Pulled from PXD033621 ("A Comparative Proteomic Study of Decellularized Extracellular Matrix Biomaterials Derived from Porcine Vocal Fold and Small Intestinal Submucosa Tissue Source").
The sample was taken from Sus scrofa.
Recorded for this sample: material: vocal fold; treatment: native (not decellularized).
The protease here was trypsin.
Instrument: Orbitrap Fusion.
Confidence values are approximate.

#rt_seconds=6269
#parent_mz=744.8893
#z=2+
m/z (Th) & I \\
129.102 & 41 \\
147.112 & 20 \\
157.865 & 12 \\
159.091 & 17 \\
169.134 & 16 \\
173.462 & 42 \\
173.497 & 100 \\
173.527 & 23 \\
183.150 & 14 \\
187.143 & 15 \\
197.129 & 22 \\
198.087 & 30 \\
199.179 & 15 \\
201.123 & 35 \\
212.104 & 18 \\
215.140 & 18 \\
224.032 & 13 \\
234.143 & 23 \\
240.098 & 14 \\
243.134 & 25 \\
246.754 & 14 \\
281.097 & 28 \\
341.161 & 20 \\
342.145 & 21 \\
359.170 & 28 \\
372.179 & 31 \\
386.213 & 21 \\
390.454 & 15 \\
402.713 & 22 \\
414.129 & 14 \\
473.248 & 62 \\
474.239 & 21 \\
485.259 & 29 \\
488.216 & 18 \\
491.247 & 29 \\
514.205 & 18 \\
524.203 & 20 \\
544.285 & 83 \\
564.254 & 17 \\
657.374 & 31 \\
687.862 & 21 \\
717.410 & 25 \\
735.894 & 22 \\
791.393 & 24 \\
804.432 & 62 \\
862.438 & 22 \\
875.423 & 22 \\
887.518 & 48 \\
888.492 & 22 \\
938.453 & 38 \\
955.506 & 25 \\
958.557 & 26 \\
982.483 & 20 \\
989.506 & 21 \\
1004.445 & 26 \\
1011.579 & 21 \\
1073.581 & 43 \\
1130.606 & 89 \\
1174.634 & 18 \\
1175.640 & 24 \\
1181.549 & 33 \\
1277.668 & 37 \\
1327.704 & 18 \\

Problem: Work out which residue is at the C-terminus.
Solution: Residue: lysine (K).

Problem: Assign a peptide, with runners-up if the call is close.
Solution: NPFGN[Deamidated]AGLLLGEASK (99%)

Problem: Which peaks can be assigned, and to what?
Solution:
* 147.112 = y1
* 234.143 = y2
* 491.247 = y5
* 717.410 = y7
* 887.518 = y9
* 958.557 = y10
* 1073.581 = y11
* 1130.606 = y12
* 1277.668 = y13
* 687.862 = y14++
* 212.104 = b2
* 359.170 = b3
* 129.102 = y1-H2O
* 341.161 = b3-H2O
* 342.145 = b3-NH3
* 488.216 = internal PFGN[Deamidated]A

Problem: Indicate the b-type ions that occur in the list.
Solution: b2 and b3.

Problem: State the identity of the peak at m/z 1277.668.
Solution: The peak at m/z 1277.668 is y13: the last 13 residues (FGNAGLLLGEASK), charge 1+.